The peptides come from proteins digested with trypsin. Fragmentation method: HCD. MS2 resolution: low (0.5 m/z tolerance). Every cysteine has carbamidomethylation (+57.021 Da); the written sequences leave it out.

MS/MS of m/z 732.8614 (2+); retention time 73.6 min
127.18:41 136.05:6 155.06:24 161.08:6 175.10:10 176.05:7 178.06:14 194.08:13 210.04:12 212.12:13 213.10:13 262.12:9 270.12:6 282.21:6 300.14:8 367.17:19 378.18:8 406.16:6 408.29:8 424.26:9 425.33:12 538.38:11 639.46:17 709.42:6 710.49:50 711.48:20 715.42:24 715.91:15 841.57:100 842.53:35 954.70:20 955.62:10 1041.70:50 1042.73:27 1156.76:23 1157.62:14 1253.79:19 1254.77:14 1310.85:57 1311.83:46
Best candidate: GPGPDSLMATLYSR
How sure: 99%
Not ruled out: nothing close
Mods: none
Formula: C63H101N17O21S
Precursor error: +0.3 ppm
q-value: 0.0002
Measured neutral mass: 1463.708 Da
Order taken from the database: G1-P2
Fragment matches: 175.10 (y1) | 262.12 (y2) | 425.33 (y3) | 538.38 (y4) | 639.46 (y5) | 710.49 (y6) | 841.57 (y7) | 954.70 (y8) | 1041.70 (y9) | 1156.76 (y10) | 1253.79 (y11) | 1310.85 (y12) | 212.12 (b3) | 424.26 (b5) | 408.29 (y3-NH3) | 194.08 (b3-H2O) | 406.16 (b5-H2O) | 127.18 (a2) | 136.05 (imm(Y)) | 711.48 (y6 M+1) | 842.53 (y7 M+1) | 955.62 (y8 M+1) | 1042.73 (y9 M+1) | 1157.62 (y10 M+1) | 1254.77 (y11 M+1) | 1311.83 (y12 M+1)